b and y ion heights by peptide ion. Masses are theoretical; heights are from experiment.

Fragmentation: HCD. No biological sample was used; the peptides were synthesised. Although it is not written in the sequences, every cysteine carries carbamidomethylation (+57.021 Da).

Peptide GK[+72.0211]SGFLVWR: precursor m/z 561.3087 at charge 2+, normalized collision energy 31
175.119	92	y1
201.603	1	b4++
258.145	46	b2
345.177	9	b3
361.198	14	y2
402.198	8	b4
460.267	9	y3
573.351	16	y4
720.419	8	y5
777.441	27	y6
864.473	100	y7

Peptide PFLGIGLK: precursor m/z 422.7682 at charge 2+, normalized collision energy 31
147.113	33	y1
244.166	1	y5++
245.128	54	b2
260.197	9	y2
300.708	1	y6++
317.218	29	y3
358.213	7	b3
374.242	2	y7++
415.234	8	b4
430.302	10	y4
487.324	47	y5
528.318	2	b5
585.340	7	b6
600.408	100	y6
698.424	2	b7
747.476	95	y7

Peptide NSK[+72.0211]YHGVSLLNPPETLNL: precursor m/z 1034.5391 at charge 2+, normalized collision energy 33
132.102	1	y1
246.145	10	y2
402.198	13	b3
565.262	5	b4
643.330	3	b11++
686.372	10	y6
702.321	18	b5
759.342	17	b6
783.425	100	y7
858.410	30	b7
945.442	15	b8
1058.526	17	b9
1171.611	27	b10
1285.654	96	b11
1382.706	3	b12

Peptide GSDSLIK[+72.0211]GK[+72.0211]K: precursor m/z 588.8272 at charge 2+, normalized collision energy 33
145.061	10	b2
147.113	17	y1
260.088	7	b3
347.120	15	b4
347.229	16	y2
359.229	5	y5++
404.250	66	y3
415.771	3	y6++
460.204	14	b5
573.288	4	b6
604.366	100	y4
717.451	99	y5
830.535	32	y6
917.567	31	y7
1032.594	20	y8

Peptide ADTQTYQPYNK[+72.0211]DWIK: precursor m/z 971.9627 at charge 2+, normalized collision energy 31
147.113	47	y1
187.071	37	b2
260.197	21	y2
288.119	42	b3
416.178	19	b4
446.276	30	y3
517.225	62	b5
561.303	41	y4
568.293	1	y8++
680.289	17	b6
761.419	13	y5
808.347	6	b7
828.407	1	y12++
875.462	24	y6
936.444	2	y14++
1038.526	9	y7
1068.463	1	b9
1135.578	100	y8
1182.506	1	b10
1263.637	5	y9
1382.622	1	b11
1426.700	8	y10
1527.748	3	y11

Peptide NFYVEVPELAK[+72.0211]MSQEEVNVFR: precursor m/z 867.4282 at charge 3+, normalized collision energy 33
175.119	100	y1
262.119	14	b2
322.187	10	y2
382.208	6	y6++
425.182	26	b3
535.299	16	y4
653.293	8	b5
747.371	44	b12++
763.410	13	y6
892.452	24	y7
1020.511	15	y8
1107.543	46	y9
1238.583	22	y10
1438.699	10	y11
1509.737	9	y12

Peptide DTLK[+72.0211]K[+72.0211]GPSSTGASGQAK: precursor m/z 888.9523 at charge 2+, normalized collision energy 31
147.113	3	y1
217.082	5	b2
218.150	19	y2
330.166	11	b3
346.208	3	y3
403.230	10	y4
490.262	15	y5
495.746	2	y11++
530.282	27	b4
561.299	4	y6
580.296	1	b10++
618.321	10	y7
624.315	2	y13++
644.325	3	b12++
719.368	10	y8
724.373	8	y14++
730.398	3	b5
787.420	3	b6
806.400	8	y9
893.432	3	y10
971.504	1	b8
990.485	37	y11
1047.506	100	y12
1159.584	1	b10
1247.623	33	y13
1431.696	1	b14
1447.739	3	y14

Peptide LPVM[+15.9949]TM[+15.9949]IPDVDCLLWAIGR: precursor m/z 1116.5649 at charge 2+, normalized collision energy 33
175.119	33	y1
211.144	83	b2
232.140	65	y2
310.213	51	b3
345.224	38	y3
416.262	100	y4
457.248	66	b4
558.296	30	b5
602.341	58	y5
705.331	94	b6
715.425	46	y6
818.415	38	b7
828.509	19	y7

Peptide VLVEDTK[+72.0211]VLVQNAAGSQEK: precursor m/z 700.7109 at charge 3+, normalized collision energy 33
147.113	60	y1
213.160	86	b2
276.155	25	y2
312.228	13	b3
404.214	11	y3
429.234	7	b7++
478.769	7	b8++
491.246	19	y4
548.267	77	y5
556.298	11	b5
619.305	100	y6
690.342	49	y7
804.385	85	y8
857.461	58	b7
932.443	47	y9
956.530	61	b8
1031.512	39	y10
1069.614	26	b9
1144.596	35	y11
1243.664	7	y12

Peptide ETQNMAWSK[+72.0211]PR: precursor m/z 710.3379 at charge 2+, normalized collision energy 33
175.119	14	y1
231.098	2	b2
272.172	39	y2
359.156	5	b3
472.288	21	y3
473.199	5	b4
559.320	64	y4
604.240	5	b5
623.282	2	b10++
745.399	90	y5
816.436	100	y6
947.477	37	y7
1061.520	41	y8
1189.578	12	y9

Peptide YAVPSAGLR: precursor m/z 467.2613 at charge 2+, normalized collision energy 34
175.119	13	y1
235.108	54	b2
288.203	3	y2
300.677	19	y6++
334.176	1	b3
345.224	2	y3
416.262	6	y4
503.294	19	y5
600.346	100	y6
699.415	13	y7
770.452	7	y8

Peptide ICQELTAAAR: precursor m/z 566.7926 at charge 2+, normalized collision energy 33
175.119	15	y1
246.156	4	y2
274.122	25	b2
301.685	1	y6++
317.193	8	y3
388.230	17	y4
402.181	4	b3
489.278	42	y5
510.251	10	y9++
531.223	6	b4
602.362	40	y6
731.405	58	y7
745.355	1	b6
859.463	100	y8
1019.494	23	y9

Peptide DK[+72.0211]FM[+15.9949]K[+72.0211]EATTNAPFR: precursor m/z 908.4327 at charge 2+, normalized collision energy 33
175.119	25	y1
316.150	70	b2
322.187	3	y2
419.240	66	y3
463.219	54	b3
490.277	28	y4
604.320	23	y5
610.254	18	b4
705.368	33	y6
750.861	2	y12++
806.416	51	y7
810.370	5	b5
877.453	85	y8
939.413	5	b6
1006.495	100	y9
1010.450	3	b7
1206.611	83	y10
1353.647	25	y11
1500.715	13	y12

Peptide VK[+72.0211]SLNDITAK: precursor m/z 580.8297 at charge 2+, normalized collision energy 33
147.113	10	y1
218.150	8	y2
300.192	27	b2
319.198	22	y3
387.224	9	b3
432.282	10	y4
531.295	10	y9++
547.309	4	y5
614.351	1	b5
661.352	14	y6
729.378	2	b6
774.436	17	y7
861.468	100	y8
1061.584	16	y9